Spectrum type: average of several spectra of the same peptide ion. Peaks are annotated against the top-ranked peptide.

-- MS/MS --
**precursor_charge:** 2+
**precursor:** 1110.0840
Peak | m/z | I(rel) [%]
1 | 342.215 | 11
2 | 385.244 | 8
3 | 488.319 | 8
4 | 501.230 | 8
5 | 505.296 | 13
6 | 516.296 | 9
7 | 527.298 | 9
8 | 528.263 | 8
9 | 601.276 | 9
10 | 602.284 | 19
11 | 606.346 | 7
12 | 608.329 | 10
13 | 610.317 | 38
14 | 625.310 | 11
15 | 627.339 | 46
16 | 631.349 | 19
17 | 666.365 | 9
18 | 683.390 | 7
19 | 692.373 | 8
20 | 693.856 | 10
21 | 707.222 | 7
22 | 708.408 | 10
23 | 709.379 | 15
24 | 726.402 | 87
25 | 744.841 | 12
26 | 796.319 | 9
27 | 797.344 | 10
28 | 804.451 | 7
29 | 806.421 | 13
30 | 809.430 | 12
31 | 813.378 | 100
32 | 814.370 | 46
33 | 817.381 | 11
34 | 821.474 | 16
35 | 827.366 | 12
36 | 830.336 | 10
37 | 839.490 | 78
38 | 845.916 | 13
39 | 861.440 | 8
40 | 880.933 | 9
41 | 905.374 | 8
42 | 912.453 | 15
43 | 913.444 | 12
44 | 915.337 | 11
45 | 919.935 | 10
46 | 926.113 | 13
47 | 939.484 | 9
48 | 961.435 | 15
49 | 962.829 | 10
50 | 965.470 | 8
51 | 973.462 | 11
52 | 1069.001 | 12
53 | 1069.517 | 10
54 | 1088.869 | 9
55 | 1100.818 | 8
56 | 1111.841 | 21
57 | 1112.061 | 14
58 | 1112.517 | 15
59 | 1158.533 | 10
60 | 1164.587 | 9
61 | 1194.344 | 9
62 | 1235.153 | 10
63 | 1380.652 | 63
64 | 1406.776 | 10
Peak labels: y_3 +YYR = 501.230; y_4 +T = 602.284; y_6 +PN = 813.378; y_7 +V = 912.453; y_11 = 1380.652; b_4 = 385.244; b_6 +NQ = 627.339; b_7 +V = 726.402; b_8 +I = 839.490; b_13 = 1406.776; b_6-NH3 = 610.317; b_7-H2O = 708.408; b_7-NH3 = 709.379; b_8-H2O = 821.474; y_6 13C = 814.370; y_7 13C = 913.444
Leading candidate: TLVANQVIPANWVPNTYYR 0.90
Explained intensity: 53% | Bonds covered: 8 of 18 | Order not shown by the fragments: T1-A4, N5-Q6, P9-W12, P14-N15, Y17-R19

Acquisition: The sample material stems from Zea mays. Spectra were acquired by CID fragmentation.